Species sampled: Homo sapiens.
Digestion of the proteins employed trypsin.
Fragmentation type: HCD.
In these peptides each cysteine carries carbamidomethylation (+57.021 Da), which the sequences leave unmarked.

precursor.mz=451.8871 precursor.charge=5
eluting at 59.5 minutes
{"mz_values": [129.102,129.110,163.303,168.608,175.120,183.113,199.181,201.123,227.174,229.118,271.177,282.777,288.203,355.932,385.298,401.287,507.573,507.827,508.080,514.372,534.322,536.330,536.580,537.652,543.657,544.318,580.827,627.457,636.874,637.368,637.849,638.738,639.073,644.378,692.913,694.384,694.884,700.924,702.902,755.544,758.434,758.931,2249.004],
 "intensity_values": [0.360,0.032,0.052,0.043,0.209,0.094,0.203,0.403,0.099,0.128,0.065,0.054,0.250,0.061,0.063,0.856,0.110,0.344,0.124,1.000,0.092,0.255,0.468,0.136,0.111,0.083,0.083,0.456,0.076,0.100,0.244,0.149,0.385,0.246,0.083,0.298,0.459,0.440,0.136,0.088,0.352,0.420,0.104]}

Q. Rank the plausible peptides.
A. LDIAGRDITRYLIKLLLLR (confident)

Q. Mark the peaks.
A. 175.120 (y1+) | 199.181 (int(LI-CO)) | 201.123 (a2+) | 227.174 (int(LI)) | 229.118 (b2+) | 271.177 (y2-NH3+) | 288.203 (y2+) | 401.287 (y3+) | 514.372 (y4+) | 543.657 (b14+++) | 627.457 (y5+) | 637.849 (b11++) | 638.738 (y16+++) | 694.384 (b12++) | 694.884 (b12++ 13C) | 755.544 (y6+)

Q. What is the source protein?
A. Actin-related protein 2 (ACTR2, P61160), residues 182 to 200.

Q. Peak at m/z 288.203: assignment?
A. The ion at m/z 288.203 is y2+, corresponding to the last 2 residues (LR), charge 1+.

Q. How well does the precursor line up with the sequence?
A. The computed m/z is 451.8851; the error is therefore +4.5 ppm.

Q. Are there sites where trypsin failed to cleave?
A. The peptide has 3, after R6, R10 and K14.